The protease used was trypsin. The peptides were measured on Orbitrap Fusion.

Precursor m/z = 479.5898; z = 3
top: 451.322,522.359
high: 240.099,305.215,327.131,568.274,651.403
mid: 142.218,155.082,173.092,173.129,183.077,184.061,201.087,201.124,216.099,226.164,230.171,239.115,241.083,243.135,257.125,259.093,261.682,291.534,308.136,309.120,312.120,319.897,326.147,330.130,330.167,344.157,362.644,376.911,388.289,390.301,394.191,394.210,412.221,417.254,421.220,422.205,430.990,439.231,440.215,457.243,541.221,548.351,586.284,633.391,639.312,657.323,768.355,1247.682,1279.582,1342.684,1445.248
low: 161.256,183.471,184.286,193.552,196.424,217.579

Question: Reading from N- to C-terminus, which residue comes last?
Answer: Lysine, symbol K.

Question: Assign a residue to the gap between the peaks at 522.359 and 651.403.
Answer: That is a gap of 129.044, so it matches glutamate (E) (residue mass 129.043).

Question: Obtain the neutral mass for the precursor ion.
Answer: Result 1435.748 Da; calc: (m/z − 1.00728) × 3.

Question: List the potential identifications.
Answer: QQSLEAEEAK[TMTpro] (very high)

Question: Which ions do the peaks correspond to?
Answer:
y1 451.322
y2 522.359
whole tag 305.215
b2-NH3 240.099
b3-NH3 327.131
b5-H2O 568.274
y3 651.403
b2 257.125
internal SL-CO 173.129
b2-H2O 239.115
b6-H2O 639.312
b4-H2O 439.231
b3-H2O 326.147
internal EA-CO 173.092
internal EA 201.087
b4 457.243
b4-NH3 440.215
internal LE 243.135
b6 657.323
y3-H2O 633.391
b3 344.157
internal EE-H2O 241.083
internal SLE 330.167
internal EA-H2O 183.077
internal EE 259.093
b7-H2O 768.355
b5 586.284
internal EAE-H2O 312.120
internal EAE 330.130
y1(2+) 226.164
internal SL 201.124
internal QS 216.099
y2(2+) 261.682

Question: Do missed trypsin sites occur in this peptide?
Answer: Zero missed sites.